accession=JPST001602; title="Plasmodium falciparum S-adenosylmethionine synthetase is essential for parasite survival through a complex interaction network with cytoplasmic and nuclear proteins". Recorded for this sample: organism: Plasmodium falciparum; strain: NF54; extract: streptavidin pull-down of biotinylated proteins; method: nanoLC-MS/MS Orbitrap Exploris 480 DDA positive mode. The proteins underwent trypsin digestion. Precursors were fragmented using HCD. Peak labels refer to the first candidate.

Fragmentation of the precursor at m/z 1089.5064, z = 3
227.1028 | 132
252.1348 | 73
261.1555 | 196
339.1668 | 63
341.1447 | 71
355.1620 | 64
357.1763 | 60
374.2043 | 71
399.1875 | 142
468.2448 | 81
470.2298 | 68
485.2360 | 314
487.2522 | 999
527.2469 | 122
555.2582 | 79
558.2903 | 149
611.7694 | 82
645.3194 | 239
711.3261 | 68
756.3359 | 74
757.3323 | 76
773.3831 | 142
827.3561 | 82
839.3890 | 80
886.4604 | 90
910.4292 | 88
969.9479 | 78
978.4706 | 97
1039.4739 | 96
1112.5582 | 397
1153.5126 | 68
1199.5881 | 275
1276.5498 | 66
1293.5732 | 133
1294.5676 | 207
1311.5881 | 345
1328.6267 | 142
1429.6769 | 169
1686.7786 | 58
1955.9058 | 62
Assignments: y2 261.1555; y4 487.2522; y5 558.2903; y6 645.3194; y7 773.3831; y8 886.4604; y10 1112.5582; y11 1199.5881; y12 1328.6267; y13 1429.6769; y15 1686.7786; y18 1955.9058; y18^2 978.4706; b4 357.1763; b5 485.2360; b7 711.3261; b8 839.3890; b9 910.4292; b10 1039.4739; b11 1153.5126; b13 1311.5881; y4-NH3 470.2298; y18-NH3^2 969.9479; b4-H2O 339.1668; b13-H2O 1293.5732; b13-NH3 1294.5676; internal-PE 227.1028; internal-PEN 341.1447; internal-QPE 355.1620; internal-PTAE 399.1875; internal-PELQ 468.2448; internal-PTAEQ 527.2469
Candidate peptides:
  SPTAQPEQAENSAPTAEQTESPELQSAPENK | 0.99
Formula: C134H212N38O57
Precursor mass error: +3.5 ppm
Intensity explained: 90%
Bond coverage: 19 of 30
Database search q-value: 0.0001
Observed mass: 3265.497 Da
Stretches of unproven order: S1-A4, P6-E7, S12-A13, P14-A16, E17-Q18, P22-E23, P28-E29, N30-K31